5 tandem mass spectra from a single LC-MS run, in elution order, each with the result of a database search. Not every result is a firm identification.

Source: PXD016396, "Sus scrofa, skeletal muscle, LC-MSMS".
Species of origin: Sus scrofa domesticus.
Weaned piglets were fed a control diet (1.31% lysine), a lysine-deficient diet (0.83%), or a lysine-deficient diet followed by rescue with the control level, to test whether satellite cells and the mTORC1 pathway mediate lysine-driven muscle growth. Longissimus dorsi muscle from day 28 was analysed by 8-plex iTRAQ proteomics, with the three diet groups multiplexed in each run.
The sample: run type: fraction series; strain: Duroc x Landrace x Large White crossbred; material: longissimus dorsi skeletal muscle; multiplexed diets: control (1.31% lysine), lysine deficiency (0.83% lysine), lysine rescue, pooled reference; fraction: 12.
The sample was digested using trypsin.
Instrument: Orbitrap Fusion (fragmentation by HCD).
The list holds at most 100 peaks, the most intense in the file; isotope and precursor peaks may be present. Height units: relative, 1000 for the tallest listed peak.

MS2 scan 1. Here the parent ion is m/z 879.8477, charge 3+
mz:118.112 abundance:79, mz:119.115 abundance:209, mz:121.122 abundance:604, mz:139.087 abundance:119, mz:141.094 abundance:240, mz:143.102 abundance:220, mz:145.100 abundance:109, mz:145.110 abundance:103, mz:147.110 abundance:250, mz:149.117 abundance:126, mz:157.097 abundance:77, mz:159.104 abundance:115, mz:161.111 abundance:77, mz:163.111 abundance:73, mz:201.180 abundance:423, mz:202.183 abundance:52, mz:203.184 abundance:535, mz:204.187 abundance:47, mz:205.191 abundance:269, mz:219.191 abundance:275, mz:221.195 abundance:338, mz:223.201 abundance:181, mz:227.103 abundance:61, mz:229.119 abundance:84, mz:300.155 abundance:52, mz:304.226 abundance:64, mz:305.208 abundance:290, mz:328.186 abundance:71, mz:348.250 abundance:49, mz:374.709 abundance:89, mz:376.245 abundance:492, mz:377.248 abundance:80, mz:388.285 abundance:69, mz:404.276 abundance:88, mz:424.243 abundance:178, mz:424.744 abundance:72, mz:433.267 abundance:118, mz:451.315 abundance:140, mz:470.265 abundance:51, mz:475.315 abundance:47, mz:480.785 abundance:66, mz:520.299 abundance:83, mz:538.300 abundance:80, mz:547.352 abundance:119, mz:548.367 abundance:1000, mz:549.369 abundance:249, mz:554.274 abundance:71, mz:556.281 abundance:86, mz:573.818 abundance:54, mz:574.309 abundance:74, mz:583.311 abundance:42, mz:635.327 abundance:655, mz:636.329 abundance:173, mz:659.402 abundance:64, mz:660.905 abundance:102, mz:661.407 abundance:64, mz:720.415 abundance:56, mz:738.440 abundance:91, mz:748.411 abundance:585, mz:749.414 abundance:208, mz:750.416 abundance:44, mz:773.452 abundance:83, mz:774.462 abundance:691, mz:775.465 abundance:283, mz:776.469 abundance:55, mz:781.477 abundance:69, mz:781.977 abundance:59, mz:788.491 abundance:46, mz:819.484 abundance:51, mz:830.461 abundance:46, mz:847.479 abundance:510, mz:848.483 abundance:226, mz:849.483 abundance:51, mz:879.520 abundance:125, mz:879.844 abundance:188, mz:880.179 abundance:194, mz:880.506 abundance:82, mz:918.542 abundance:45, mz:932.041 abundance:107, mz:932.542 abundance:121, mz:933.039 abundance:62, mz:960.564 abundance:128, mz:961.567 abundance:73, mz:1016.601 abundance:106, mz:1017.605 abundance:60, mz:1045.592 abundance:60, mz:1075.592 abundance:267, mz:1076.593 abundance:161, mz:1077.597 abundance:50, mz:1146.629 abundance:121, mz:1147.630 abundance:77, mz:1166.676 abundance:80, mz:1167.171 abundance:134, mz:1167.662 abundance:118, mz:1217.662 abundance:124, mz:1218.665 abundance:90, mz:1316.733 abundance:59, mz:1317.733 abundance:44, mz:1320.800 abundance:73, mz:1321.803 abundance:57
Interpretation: (itraq8)-AGSDLVLDAAVGGK(itraq8)PEPK(itraq8) with an M+1 precursor [0.99]
Chemical formula: C96[13C]21H198N29[15N]3O35
Assigned peaks:
| m/z | ion |
|---|---|
| 451.315 | y1 |
| 548.367 | y2 |
| 774.462 | y4 |
| 1320.800 | y7 |
| 660.905 | y7++ |
| 781.477 | y10++ |
| 376.245 | b1 |
| 433.267 | b2 |
| 520.299 | b3 |
| 635.327 | b4 |
| 748.411 | b5 |
| 847.479 | b6 |
| 960.564 | b7 |
| 1075.592 | b8 |
| 1146.629 | b9 |
| 1217.662 | b10 |
| 1316.733 | b11 |
| 932.041 | b14++ |
| 659.402 | y3-H2O |
| 348.250 | a1 |
| 720.415 | a5 |
| 819.484 | a6 |
| 157.097 | int(VG) |
| 227.103 | int(PE) |
| 229.119 | int(DL) |
| 300.155 | int(LDA) |
| 328.186 | int(DLV) |
| 547.352 | int(GGK(itraq8)) |
| 118.112 | tag reporter |
| 119.115 | tag reporter |
| 121.122 | tag reporter |
| 377.248 | b1 13C |
| 549.369 | y2 13C |
| 636.329 | b4 13C |
| 661.407 | y7++ 13C |
| 749.414 | b5 13C |
| 750.416 | b5 13C2 |
| 775.465 | y4 13C |
| 776.469 | y4 13C2 |
| 781.977 | y10++ 13C |
| 848.483 | b6 13C |
| 849.483 | b6 13C2 |
| 932.542 | b14++ 13C |
| 933.039 | b14++ 13C2 |
| 961.567 | b7 13C |
| 1076.593 | b8 13C |
| 1077.597 | b8 13C2 |
| 1147.630 | b9 13C |
| 1218.665 | b10 13C |
| 1317.733 | b11 13C |
| 1321.803 | y7 13C |

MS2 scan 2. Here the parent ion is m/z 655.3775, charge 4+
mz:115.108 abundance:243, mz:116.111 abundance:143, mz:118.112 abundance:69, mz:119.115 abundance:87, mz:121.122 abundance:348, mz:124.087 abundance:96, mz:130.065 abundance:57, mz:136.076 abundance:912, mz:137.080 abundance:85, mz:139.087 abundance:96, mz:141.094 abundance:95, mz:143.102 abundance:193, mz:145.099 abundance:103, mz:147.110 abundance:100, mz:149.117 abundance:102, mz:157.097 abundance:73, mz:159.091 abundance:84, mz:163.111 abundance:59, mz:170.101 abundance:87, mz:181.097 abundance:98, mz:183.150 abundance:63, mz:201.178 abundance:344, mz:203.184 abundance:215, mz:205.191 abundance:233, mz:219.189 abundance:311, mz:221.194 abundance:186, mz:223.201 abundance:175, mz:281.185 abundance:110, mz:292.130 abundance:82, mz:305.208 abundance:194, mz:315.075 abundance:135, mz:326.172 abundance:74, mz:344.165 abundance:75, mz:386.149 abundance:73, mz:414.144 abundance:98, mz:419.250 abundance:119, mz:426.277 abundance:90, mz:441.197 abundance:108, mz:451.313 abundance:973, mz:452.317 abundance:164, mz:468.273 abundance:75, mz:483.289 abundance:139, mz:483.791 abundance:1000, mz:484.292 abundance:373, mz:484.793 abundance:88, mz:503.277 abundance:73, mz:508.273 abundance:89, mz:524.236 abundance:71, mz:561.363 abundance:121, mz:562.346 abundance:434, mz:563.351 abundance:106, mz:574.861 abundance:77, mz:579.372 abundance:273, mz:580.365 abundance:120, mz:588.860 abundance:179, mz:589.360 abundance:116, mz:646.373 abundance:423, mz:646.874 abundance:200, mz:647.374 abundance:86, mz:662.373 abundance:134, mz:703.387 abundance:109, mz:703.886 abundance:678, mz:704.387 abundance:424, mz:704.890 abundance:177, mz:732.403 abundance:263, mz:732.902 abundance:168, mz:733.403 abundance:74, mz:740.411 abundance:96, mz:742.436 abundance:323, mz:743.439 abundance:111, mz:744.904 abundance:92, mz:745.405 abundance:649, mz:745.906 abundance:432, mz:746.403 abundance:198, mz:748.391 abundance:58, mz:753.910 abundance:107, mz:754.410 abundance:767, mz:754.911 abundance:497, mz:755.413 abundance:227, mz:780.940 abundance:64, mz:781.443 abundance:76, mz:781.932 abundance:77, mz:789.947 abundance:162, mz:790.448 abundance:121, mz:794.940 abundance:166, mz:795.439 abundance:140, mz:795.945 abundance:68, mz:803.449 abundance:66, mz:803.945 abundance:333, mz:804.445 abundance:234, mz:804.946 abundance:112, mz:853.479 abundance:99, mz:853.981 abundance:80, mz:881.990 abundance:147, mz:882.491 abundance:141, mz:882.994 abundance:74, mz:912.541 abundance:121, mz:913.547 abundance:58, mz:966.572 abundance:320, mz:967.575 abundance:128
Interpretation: (itraq8)-NK(itraq8)DPLN(deam)DTVVGLYQK(itraq8) with an M+1 precursor [0.90]
Chemical formula: C96[13C]21H193N28[15N]3O35
Assigned peaks:
| m/z | ion |
|---|---|
| 451.313 | y1 |
| 579.372 | y2 |
| 742.436 | y3 |
| 912.541 | y5 |
| 419.250 | b1 |
| 426.277 | b2++ |
| 966.572 | b3 |
| 483.791 | b3++ |
| 588.860 | b5++ |
| 646.373 | b6++ |
| 703.886 | b7++ |
| 754.410 | b8++ |
| 803.945 | b9++ |
| 853.479 | b10++ |
| 881.990 | b11++ |
| 561.363 | y2-H2O |
| 562.346 | y2-NH3 |
| 745.405 | b8-H2O++ |
| 794.940 | b9-H2O++ |
| 157.097 | int(VG) |
| 292.130 | int(YQ) |
| 441.197 | int(DPLN(deam)) |
| 136.076 | Y immonium |
| 115.108 | tag reporter |
| 116.111 | tag reporter |
| 118.112 | tag reporter |
| 119.115 | tag reporter |
| 121.122 | tag reporter |
| 137.080 | Y immonium 13C |
| 452.317 | y1 13C |
| 484.292 | b3++ 13C |
| 484.793 | b3++ 13C2 |
| 563.351 | y2-NH3 13C |
| 589.360 | b5++ 13C |
| 646.874 | b6++ 13C |
| 647.374 | b6++ 13C2 |
| 704.387 | b7++ 13C |
| 704.890 | b7++ 13C2 |
| 743.439 | y3 13C |
| 745.906 | b8-H2O++ 13C |
| 746.403 | b8-H2O++ 13C2 |
| 754.911 | b8++ 13C |
| 755.413 | b8++ 13C2 |
| 795.439 | b9-H2O++ 13C |
| 795.945 | b9-H2O++ 13C2 |
| 804.445 | b9++ 13C |
| 804.946 | b9++ 13C2 |
| 853.981 | b10++ 13C |
| 882.491 | b11++ 13C |
| 882.994 | b11++ 13C2 |
| 913.547 | y5 13C |
| 967.575 | b3 13C |

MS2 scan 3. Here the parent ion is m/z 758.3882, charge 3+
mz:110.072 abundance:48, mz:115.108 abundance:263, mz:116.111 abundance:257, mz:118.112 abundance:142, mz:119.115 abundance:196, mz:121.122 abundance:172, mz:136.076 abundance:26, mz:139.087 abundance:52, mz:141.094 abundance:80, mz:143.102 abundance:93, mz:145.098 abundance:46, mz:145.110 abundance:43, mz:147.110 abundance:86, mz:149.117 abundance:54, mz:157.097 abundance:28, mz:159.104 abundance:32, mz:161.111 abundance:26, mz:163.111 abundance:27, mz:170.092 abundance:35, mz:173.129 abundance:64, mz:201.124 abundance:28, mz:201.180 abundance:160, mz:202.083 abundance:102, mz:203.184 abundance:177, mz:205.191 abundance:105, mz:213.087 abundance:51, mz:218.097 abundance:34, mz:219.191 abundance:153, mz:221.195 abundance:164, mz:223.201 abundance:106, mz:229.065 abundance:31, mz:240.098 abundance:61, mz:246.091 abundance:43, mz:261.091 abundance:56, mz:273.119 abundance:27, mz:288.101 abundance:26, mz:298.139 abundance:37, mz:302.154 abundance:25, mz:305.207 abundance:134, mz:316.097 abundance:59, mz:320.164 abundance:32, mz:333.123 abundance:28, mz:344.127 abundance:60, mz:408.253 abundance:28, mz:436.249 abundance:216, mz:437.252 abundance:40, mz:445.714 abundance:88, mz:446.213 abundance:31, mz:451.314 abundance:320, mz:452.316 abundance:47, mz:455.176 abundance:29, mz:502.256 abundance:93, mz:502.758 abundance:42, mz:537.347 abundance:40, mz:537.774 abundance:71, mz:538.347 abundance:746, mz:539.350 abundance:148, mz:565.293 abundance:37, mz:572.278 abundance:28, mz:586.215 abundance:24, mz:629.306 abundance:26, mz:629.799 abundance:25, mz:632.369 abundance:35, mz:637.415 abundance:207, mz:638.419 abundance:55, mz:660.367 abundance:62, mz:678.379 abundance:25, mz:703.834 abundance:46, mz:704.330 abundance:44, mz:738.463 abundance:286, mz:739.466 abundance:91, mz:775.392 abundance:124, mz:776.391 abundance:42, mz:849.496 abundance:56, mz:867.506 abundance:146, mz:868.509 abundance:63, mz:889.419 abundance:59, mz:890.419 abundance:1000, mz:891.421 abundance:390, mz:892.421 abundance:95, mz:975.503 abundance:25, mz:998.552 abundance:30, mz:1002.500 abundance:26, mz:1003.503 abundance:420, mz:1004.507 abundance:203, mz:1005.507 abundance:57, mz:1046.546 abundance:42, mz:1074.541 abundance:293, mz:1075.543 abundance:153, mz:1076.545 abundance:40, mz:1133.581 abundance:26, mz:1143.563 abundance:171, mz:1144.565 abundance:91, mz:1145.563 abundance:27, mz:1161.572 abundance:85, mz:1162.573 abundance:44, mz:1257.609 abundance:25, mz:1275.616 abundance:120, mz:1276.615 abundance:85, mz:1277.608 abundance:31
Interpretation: (itraq8)-MEID(-h2o)DLASNMETVSK(itraq8) [0.70] / (itraq8)-MEIDD(-h2o)LASNMETVSK(itraq8) [0.10] / (itraq8)-ME(-h2o)IDDLASNMETVSK(itraq8) [0.05]
Positional isomers that this scan does not fully resolve.
Assigned peaks, assuming the first:
| m/z | ion |
|---|---|
| 451.314 | y1 |
| 538.347 | y2 |
| 637.415 | y3 |
| 738.463 | y4 |
| 867.506 | y5 |
| 998.552 | y6 |
| 436.249 | b1 |
| 565.293 | b2 |
| 678.379 | b3 |
| 775.392 | b4 |
| 890.419 | b5 |
| 1003.503 | b6 |
| 1074.541 | b7 |
| 1161.572 | b8 |
| 1275.616 | b9 |
| 849.496 | y5-H2O |
| 660.367 | b3-H2O |
| 1143.563 | b8-H2O |
| 1257.609 | b9-H2O |
| 408.253 | a1 |
| 975.503 | a6 |
| 1046.546 | a7 |
| 1133.581 | a8 |
| 173.129 | int(TV-CO) |
| 201.124 | int(TV) |
| 202.083 | int(SN) |
| 218.097 | int(NM-CO) |
| 246.091 | int(NM) |
| 261.091 | int(ME) |
| 273.119 | int(ASN) |
| 333.123 | int(SNM) |
| 455.176 | int(EID(-h2o)D) |
| 115.108 | tag reporter |
| 116.111 | tag reporter |
| 118.112 | tag reporter |
| 119.115 | tag reporter |
| 121.122 | tag reporter |
| 437.252 | b1 13C |
| 452.316 | y1 13C |
| 539.350 | y2 13C |
| 638.419 | y3 13C |
| 739.466 | y4 13C |
| 776.391 | b4 13C |
| 868.509 | y5 13C |
| 891.421 | b5 13C |
| 892.421 | b5 13C2 |
| 1004.507 | b6 13C |
| 1005.507 | b6 13C2 |
| 1075.543 | b7 13C |
| 1076.545 | b7 13C2 |
| 1144.565 | b8-H2O 13C |
| 1145.563 | b8-H2O 13C2 |
| 1162.573 | b8 13C |
| 1276.615 | b9 13C |
| 1277.608 | b9 13C2 |

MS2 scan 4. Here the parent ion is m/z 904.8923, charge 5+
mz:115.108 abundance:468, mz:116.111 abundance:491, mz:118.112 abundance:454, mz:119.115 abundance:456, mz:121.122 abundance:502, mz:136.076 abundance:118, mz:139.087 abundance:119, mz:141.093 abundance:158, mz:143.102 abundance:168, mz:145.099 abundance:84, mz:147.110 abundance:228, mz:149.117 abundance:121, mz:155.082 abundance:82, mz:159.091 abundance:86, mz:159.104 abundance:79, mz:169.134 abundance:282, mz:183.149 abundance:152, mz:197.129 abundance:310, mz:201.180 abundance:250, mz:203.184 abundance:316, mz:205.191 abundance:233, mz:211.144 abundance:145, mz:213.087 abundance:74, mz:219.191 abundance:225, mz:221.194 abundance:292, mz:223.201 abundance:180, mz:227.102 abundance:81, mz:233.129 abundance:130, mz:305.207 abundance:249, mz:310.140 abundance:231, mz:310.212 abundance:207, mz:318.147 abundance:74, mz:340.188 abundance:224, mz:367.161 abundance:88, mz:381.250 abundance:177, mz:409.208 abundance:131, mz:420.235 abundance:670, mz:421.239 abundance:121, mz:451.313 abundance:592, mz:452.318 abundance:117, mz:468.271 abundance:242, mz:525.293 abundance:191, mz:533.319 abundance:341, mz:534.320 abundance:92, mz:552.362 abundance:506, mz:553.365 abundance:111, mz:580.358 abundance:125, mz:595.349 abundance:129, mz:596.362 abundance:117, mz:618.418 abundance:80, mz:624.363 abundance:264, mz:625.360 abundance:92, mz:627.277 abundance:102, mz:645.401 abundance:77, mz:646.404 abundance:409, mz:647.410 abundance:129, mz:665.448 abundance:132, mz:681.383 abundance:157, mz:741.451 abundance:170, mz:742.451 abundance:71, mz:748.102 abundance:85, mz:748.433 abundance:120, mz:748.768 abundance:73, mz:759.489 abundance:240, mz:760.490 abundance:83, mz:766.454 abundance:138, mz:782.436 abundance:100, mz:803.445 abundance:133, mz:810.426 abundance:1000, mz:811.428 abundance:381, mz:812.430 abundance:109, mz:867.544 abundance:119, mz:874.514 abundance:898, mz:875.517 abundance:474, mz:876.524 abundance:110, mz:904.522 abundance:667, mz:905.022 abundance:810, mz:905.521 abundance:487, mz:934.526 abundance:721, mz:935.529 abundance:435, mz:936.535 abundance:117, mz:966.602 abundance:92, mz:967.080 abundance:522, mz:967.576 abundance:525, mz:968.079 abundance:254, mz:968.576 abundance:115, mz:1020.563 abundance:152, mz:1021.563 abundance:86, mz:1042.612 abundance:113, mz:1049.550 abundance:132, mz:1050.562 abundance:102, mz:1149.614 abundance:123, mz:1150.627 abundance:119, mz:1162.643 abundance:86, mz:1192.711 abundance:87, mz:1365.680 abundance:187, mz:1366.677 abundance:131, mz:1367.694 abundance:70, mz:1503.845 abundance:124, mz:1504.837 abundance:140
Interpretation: (itraq8)-YGVGEPLESEPVLAVDPYGPPDPPK(itraq8)NPEVTTITK(itraq8) with an M+2 precursor [0.99]
Chemical formula: C185[13C]21H325N46[15N]3O63
Assigned peaks:
| m/z | ion |
|---|---|
| 451.313 | y1 |
| 552.362 | y2 |
| 665.448 | y3 |
| 867.544 | y5 |
| 966.602 | y6 |
| 1192.711 | y8 |
| 580.358 | y10+++ |
| 967.080 | y12++ |
| 748.102 | y15+++ |
| 468.271 | b1 |
| 525.293 | b2 |
| 624.363 | b3 |
| 681.383 | b4 |
| 810.426 | b5 |
| 1020.563 | b7 |
| 1149.614 | b8 |
| 1365.680 | b10 |
| 596.362 | a3 |
| 782.436 | a5 |
| 310.140 | int(PPD) |
| 310.212 | int(PVL) |
| 340.188 | int(EPL) |
| 367.161 | int(GPPD) |
| 381.250 | int(PVLA) |
| 627.277 | int(PYGPPD) |
| 741.451 | int(PPK(itraq8)N) |
| 936.535 | int(PPDPPK(itraq8)) |
| 136.076 | Y immonium |
| 115.108 | tag reporter |
| 116.111 | tag reporter |
| 118.112 | tag reporter |
| 119.115 | tag reporter |
| 121.122 | tag reporter |
| 452.318 | y1 13C |
| 553.365 | y2 13C |
| 742.451 | int(PPK(itraq8)N) 13C |
| 748.433 | y15+++ 13C |
| 748.768 | y15+++ 13C2 |
| 811.428 | b5 13C |
| 812.430 | b5 13C2 |
| 967.576 | y12++ 13C |
| 968.079 | y12++ 13C2 |
| 968.576 | y12++ 13C3 |
| 1021.563 | b7 13C |
| 1150.627 | b8 13C |
| 1366.677 | b10 13C |

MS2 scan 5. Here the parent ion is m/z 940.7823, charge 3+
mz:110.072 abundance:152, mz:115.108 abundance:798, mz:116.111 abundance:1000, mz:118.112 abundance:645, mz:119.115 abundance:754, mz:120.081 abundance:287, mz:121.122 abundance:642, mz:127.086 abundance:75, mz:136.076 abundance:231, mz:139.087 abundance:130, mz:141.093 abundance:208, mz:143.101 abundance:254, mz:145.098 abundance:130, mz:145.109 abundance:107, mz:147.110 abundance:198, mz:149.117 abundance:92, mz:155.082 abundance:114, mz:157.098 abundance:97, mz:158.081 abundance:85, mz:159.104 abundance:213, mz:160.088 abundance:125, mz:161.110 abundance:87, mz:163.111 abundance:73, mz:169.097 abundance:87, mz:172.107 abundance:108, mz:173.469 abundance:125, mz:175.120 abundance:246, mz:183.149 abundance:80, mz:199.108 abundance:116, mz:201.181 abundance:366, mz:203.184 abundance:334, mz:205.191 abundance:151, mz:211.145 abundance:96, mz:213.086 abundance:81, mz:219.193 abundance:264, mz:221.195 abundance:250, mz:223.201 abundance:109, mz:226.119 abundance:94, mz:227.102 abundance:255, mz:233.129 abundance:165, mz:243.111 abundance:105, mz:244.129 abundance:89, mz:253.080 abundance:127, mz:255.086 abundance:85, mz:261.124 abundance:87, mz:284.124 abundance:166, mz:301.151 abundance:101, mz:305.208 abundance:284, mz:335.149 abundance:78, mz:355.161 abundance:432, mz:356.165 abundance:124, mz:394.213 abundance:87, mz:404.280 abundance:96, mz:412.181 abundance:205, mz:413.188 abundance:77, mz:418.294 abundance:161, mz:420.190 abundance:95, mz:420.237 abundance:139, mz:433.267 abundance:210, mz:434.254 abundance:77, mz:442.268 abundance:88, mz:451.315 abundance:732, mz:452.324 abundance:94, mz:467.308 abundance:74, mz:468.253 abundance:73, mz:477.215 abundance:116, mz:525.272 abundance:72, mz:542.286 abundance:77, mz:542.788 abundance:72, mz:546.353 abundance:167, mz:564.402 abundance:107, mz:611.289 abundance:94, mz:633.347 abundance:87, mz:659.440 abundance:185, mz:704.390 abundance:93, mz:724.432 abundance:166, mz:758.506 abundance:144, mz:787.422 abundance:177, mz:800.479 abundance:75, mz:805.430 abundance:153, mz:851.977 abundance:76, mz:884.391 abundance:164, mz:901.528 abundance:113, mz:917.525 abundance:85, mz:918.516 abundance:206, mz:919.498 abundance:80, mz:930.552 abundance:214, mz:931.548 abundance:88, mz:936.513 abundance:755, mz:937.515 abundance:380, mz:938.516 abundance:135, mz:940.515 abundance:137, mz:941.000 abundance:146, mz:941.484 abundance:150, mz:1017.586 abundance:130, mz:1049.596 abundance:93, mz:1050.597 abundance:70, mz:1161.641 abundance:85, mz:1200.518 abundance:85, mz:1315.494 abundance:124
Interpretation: (itraq8)-N(deam)NVATLVFNQVDSNDSGEYIC(cam)R [0.90]
Chemical formula: C112[13C]7H186N33[15N]O43S
Assigned peaks:
| m/z | ion |
|---|---|
| 175.120 | y1 |
| 335.149 | y2 |
| 611.289 | y4 |
| 884.391 | y7 |
| 1200.518 | y10 |
| 1315.494 | y11 |
| 420.237 | b1 |
| 633.347 | b3 |
| 704.390 | b4 |
| 805.430 | b5 |
| 918.516 | b6 |
| 1017.586 | b7 |
| 787.422 | b5-H2O |
| 136.076 | Y immonium |
| 115.108 | tag reporter |
| 116.111 | tag reporter |
| 118.112 | tag reporter |
| 119.115 | tag reporter |
| 121.122 | tag reporter |